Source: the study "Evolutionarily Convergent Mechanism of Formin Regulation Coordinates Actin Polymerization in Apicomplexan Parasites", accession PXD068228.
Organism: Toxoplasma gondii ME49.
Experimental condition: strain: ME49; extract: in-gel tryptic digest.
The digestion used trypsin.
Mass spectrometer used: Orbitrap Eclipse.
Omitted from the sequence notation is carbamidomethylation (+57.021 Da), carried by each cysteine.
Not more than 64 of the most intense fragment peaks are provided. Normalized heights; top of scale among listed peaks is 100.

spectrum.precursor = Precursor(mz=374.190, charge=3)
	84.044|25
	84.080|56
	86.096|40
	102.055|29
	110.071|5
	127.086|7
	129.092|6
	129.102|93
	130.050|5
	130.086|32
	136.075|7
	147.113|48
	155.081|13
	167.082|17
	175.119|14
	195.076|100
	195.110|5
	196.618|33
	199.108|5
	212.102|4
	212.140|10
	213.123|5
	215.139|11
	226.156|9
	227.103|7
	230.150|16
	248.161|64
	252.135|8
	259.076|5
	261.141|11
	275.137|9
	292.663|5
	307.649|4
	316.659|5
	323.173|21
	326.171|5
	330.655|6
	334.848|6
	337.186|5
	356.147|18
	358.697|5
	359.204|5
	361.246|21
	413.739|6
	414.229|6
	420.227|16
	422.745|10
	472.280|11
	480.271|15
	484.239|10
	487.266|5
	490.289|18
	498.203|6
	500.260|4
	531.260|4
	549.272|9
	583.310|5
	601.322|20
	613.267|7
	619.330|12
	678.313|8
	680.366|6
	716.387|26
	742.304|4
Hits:
- EM[Oxidation]KPEEITK: confident
Calculated mass: 1119.5482 Da
Bond coverage: 7 of 8
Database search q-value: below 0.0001
Taxon: Toxoplasma gondii
Measured neutral mass: 1119.548 Da
Matched peaks: 84.044 immonium E-H2O | 84.080 immonium K-NH3 | 86.096 immonium L/I | 102.055 a1 | 129.102 y1-H2O | 130.086 y1-NH3 | 147.113 y1 | 230.150 y2-H2O | 248.161 y2 | 259.076 b2-H2O | 356.147 int PEE | 358.697 y6++ | 361.246 y3 | 413.739 y7-H2O++ | 414.229 y7-NH3++ | 422.745 y7++ | 472.280 y4-H2O | 484.239 int KPEE | 490.289 y4 | 601.322 y5-H2O | 613.267 b5-H2O | 619.330 y5 | 716.387 y6 | 742.304 b6-H2O